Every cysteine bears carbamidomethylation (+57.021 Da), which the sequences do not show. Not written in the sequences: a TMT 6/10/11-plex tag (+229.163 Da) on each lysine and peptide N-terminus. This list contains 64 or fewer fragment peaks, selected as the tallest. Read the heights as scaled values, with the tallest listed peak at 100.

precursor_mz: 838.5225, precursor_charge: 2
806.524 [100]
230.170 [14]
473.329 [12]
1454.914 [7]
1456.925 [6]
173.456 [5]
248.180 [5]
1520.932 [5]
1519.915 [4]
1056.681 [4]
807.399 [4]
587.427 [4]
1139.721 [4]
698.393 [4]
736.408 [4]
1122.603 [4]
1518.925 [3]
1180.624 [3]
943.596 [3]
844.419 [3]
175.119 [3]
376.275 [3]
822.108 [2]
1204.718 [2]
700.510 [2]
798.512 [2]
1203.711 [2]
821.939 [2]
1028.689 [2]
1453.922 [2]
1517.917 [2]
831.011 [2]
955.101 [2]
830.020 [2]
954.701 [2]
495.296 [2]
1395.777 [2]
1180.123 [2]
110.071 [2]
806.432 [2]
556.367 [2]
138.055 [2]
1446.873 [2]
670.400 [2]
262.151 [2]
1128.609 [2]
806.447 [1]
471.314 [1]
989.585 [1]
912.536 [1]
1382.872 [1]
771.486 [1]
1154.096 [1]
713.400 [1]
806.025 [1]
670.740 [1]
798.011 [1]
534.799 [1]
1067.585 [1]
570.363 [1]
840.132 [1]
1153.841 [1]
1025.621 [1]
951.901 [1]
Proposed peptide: KINELM(+15.99)PK
Match confidence: 0.90
Mods: oxidation on M6; Monoisotopic mass: 1675.0311 Da; Bonds covered: 6 of 7; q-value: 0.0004; Protein's organism: Homo sapiens; Neutral mass: 1675.030 Da
Interpreted peaks: 806.524 (precursor-CH4SO^2); 230.170 (cleaved tag); 473.329 (y2); 1056.681 (b5); 587.427 (b1); 1139.721 (b6-CH4SO); 943.596 (b4); 376.275 (y1); 1204.718 (b6+i); 700.510 (b2); 1203.711 (b6); 1028.689 (a5); 556.367 (y3-CH4SO); 912.536 (y6-CH4SO); 1025.621 (y7-CH4SO)

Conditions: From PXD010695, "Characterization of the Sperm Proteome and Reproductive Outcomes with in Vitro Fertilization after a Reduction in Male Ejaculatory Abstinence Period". Biological source: Homo sapiens. The sample was digested using trypsin. The spectra come from Orbitrap Fusion, and fragmentation was by HCD.